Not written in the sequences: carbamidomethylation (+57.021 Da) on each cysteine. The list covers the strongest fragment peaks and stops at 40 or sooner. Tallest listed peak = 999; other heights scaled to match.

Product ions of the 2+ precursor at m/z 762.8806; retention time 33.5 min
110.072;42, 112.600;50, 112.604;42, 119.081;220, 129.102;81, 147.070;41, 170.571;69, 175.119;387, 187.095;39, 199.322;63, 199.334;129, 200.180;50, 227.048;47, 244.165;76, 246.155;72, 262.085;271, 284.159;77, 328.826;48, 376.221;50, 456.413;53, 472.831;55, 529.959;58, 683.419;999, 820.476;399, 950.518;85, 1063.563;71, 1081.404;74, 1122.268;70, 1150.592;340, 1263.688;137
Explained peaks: 175.12 y1+, 246.16 y2+, 683.42 y6+, 820.48 y7+, 1063.56 y9+, 1150.59 y10+, 1263.69 y11+, 262.09 b2+, 110.07 imm(H)
Match: TCLSNEHPLQVAR
Match probability: 99%
Mods: only the fixed ones
Monoisotopic mass: 1523.7515 Da
From protein: 26S proteasome regulatory subunit 7 (G4V969)
Position in protein: 85-97
Protein's organism: Schistosoma mansoni
Neutral mass: 1523.747 Da

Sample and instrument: The biological material was derived from Schistosoma mansoni. The sample: material: esophageal fragment of adult worm; time: adult, 45 days after mouse infection. Protease used: trypsin. Data were collected on Q Exactive HF.